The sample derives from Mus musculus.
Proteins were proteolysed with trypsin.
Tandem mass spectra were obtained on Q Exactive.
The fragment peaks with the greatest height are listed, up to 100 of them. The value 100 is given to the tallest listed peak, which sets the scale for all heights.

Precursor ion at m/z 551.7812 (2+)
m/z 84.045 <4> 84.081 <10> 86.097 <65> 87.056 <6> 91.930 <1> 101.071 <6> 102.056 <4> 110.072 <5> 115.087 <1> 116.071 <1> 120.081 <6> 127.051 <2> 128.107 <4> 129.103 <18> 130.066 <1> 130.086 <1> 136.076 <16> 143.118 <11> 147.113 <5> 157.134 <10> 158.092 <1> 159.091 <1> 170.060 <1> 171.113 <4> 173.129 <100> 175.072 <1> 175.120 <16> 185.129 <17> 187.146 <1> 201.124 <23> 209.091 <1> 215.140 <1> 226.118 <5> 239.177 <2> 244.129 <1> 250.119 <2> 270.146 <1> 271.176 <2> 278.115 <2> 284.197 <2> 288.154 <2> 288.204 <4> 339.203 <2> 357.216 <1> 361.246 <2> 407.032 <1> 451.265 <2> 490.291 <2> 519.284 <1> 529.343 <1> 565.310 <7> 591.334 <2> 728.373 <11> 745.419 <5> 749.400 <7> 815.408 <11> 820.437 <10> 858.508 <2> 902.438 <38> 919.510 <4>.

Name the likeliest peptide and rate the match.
{"SLSSYNYIR": "high, 99%"}

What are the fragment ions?
86.097 [immonium L/I]; 87.056 [immonium N]; 136.076 [immonium Y]; 158.092 [y1-NH3]; 173.129 [a2]; 175.072 [internal-SS]; 175.120 [y1]; 201.124 [b2]; 250.119 [internal-YN-CO]; 270.146 [b3-H2O]; 271.176 [y2-NH3]; 278.115 [internal-YN]; 288.154 [b3]; 288.204 [y2]; 451.265 [y3]; 565.310 [y4]; 728.373 [y5]; 815.408 [y6]; 902.438 [y7]

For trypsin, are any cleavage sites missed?
No site was missed.

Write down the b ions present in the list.
b2 and b3.

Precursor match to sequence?
A theoretical m/z of 551.7800 puts the error at +2.2 ppm.